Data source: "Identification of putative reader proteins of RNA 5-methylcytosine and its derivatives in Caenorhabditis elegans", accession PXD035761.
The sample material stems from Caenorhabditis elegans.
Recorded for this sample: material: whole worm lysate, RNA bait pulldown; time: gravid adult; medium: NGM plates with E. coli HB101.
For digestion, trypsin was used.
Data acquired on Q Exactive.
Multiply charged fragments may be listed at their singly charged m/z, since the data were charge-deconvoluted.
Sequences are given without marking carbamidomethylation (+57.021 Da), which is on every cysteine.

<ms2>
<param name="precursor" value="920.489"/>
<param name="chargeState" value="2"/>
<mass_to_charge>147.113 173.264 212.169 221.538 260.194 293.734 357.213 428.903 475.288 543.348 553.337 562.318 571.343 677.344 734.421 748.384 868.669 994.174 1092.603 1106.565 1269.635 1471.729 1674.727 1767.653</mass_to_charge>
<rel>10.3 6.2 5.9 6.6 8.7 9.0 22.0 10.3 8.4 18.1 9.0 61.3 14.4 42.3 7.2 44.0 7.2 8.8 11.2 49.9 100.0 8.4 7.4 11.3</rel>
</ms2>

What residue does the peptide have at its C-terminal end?
The residue is lysine (K).

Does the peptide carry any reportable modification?
Yes, the peptide is modified: deamidation on N12.

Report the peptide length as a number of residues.
17 residues.

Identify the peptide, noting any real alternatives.
KLDTIYGTTVAN[Deamidated]SSQLK [98%]

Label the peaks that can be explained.
y1 147.113, y2 260.194, b3 357.213, y4 475.288, a5 543.348, b5-H2O 553.337, y5 562.318, b5 571.343, y6 677.344, y7 748.384, b10 1092.603, y11 1106.565, y12 1269.635

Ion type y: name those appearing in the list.
y1, y2, y4, y5, y6, y7, y11 and y12.

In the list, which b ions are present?
b3, b5 and b10.

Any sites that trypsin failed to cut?
The missed-cleavage count is 1, with no cut after K1.

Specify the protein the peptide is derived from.
Large ribosomal subunit protein uL4 (rpl-4, O02056), residues 258 to 274.